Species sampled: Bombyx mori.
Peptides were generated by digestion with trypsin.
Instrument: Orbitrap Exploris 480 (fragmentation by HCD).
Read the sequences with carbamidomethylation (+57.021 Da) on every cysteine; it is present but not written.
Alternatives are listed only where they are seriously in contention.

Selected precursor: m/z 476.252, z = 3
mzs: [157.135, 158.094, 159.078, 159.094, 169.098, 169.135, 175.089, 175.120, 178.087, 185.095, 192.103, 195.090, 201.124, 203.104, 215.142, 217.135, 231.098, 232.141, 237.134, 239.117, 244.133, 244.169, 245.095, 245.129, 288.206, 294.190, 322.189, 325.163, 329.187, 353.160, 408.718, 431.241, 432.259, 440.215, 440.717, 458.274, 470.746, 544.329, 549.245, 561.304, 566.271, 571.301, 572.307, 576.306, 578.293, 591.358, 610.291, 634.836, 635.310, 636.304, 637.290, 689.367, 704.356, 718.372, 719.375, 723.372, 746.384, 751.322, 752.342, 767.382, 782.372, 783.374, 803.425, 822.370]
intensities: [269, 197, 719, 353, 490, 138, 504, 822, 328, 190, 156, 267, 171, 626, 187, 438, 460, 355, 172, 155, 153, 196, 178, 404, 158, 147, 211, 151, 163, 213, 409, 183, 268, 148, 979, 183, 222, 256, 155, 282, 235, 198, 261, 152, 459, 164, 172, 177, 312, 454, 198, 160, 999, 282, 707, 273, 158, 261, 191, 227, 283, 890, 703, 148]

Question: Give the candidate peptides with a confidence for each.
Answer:
1. SALGTGHVCGGAALR | strong

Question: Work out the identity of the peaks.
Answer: 158.094 (y1-NH3), 159.078 (b2), 175.120 (y1), 244.169 (a3), 288.206 (y2), 329.187 (b4), 353.160 (GTGH internal), 470.746 (y9++), 544.329 (y6), 578.293 (y12++), 634.836 (y13++), 704.356 (y7), 803.425 (y8)